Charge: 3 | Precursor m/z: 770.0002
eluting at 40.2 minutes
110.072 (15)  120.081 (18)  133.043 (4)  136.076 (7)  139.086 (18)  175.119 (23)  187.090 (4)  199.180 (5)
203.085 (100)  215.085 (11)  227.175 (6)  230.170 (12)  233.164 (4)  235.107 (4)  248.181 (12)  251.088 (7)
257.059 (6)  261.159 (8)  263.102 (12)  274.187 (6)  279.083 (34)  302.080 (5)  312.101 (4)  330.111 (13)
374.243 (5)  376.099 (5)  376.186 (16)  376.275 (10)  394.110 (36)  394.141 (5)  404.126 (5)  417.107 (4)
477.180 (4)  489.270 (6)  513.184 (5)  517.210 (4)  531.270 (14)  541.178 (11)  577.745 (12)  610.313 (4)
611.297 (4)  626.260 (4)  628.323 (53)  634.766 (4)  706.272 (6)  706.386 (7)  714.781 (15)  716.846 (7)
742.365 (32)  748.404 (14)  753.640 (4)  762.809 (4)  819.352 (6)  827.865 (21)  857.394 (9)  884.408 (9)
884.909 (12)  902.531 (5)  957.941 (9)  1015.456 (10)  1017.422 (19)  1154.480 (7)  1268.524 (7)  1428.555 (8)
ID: MM[+15.9949]DFLLLC[+57.0215]NHC[+57.0215]DNPPC[+57.0215]VR, 0.50; M[+15.9949]MDFLLLC[+57.0215]NHC[+57.0215]DNPPC[+57.0215]VR, 0.45
Precursor neutral mass: 2306.979 Da
Annotation under the best match: imm(H) (110.072), imm(F) (120.081), imm(C(cam)) (133.043), y(1)+ (175.119), int LL-CO (199.180), b(2)-CH4SO+ (215.085), int LL (227.175), int FL-CO (233.164), int DF-CO (235.107), a(2)+ (251.088), int FL (261.159), int DF (263.102), y(2)+ (274.187), b(2)+ (279.083), b(3)-CH4SO+ (330.111), int FLL (374.243), b(3)-H2O+ (376.099), int DFL (376.186), b(3)+ (394.110), b(4)-CH4SO+ (477.180), int DFLL (489.270), a(4)+ (513.184), y(4)+ (531.270), b(4)+ (541.178), y(9)++ (577.745), y(5)-NH3+ (611.297), y(5)+ (628.323), y(10)++ (634.766), y(11)-NH3++ (706.272), y(11)++ (714.781), y(6)+ (742.365), y(12)-NH3++ (762.809), y(13)-NH3++ (819.352), y(13)++ (827.865), y(7)+ (857.394), y(14)++ (884.408), y(14)++ M+1 (884.909), y(15)++ (957.941), y(16)++ (1015.456), y(8)+ (1017.422), y(9)+ (1154.480), y(10)+ (1268.524), y(11)+ (1428.555)

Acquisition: The sample derives from Oceanidesulfovibrio marinus. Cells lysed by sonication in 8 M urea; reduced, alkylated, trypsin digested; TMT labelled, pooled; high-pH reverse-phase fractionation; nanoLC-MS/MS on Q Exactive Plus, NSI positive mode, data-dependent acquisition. Sample conditions: run type: fraction series; strain: CS1; material: cells. Protease: trypsin. Precursors were fragmented using HCD; instrument: Q Exactive Plus.